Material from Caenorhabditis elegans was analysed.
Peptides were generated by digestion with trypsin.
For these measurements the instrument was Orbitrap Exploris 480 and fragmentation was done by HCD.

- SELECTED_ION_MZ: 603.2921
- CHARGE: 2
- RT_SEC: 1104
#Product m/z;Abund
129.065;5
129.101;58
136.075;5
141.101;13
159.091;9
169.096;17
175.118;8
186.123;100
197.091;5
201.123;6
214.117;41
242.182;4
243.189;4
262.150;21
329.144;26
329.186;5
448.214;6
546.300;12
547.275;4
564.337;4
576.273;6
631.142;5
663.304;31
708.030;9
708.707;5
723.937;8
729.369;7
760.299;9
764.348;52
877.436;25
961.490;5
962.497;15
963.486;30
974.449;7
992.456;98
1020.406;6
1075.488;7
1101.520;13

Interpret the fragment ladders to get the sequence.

With a charge of 2+, the precursor at m/z 603.2921 amounts to 1204.570 Da as a neutral molecule.

y series | from C-terminus | start H2O + H+ (19.018):
y1 175.118: +156.100 = R
y2 262.150: +87.032 = S
y? 448.214: +186.064 = a gap that fits W, or A + D, or E + G (order open)
y? 576.273: +128.059 = Q
y? 663.304: +87.031 = S
y? 764.348: +101.044 = T
y? 877.436: +113.088 = L/I
y? 992.456: +115.020 = D
Delta (MH+ - last y): 213.12 = a gap that fits G + R, or N + V (order open)

In the b series, reading runs from the N-terminus and begins at a proton (1.007):
b2 214.117: +213.110 = a gap that fits G + R, or N + V (order open)
b3 329.144: +115.027 = D

These singly charged ions give only part of the sequence: [213.110 Da]DLTSQ[186.064 Da]SR. L = Leu or Ile.

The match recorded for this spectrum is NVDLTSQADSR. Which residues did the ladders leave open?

NV weighs 213.111, for the gap of 213.110.
AD weighs 186.064, for the gap of 186.064.
The whole peptide comes to 1204.568 Da, against 1204.570 measured.

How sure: 99%
Peak annotations:
  175.118 y1+
  186.123 a2+
  197.091 b2-NH3+
  214.117 b2+
  262.150 y2+
  329.144 b3+
  448.214 y4+
  576.273 y5+
  663.304 y6+
  764.348 y7+
  877.436 y8+
  974.449 y9-H2O+
  992.456 y9+